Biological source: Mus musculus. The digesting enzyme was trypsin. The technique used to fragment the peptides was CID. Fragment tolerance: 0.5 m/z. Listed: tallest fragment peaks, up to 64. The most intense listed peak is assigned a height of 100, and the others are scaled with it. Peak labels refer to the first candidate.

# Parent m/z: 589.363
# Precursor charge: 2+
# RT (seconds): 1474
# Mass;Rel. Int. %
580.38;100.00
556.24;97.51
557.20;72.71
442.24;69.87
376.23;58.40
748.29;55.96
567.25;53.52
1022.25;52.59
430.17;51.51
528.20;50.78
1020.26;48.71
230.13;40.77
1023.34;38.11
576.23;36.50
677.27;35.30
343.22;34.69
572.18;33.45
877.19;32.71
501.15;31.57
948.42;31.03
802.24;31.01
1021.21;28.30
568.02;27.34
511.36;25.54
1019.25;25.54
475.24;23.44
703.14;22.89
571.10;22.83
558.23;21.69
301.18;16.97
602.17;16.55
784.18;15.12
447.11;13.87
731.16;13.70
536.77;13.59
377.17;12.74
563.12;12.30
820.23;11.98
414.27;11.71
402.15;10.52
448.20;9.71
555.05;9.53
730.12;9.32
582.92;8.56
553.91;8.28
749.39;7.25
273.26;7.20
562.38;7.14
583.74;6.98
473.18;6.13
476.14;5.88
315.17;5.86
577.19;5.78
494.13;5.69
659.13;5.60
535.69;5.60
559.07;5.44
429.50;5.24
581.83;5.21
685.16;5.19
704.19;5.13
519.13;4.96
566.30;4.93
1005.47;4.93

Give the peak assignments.
y1 at 376.23, y2 at 475.24, y3 at 576.23, y4 at 677.27, y5 at 748.29, y6 at 877.19, b1 at 301.18, b2 at 430.17, b3 at 501.15, b4 at 602.17, b5 at 703.14, b6 at 802.24, b5-H2O at 685.16, b6-H2O at 784.18, a1 at 273.26, a2 at 402.15, a3 at 473.18, p-H2O++ at 580.38, y1 iso1 at 377.17, y2 iso1 at 476.14, y3 iso1 at 577.19, b5 iso1 at 704.19, y5 iso1 at 749.39

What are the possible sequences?
[+229.1629]-AEATTVK[+229.1629]
Est. probability: 99%

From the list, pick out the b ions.
b1, b2, b3, b4, b5 and b6.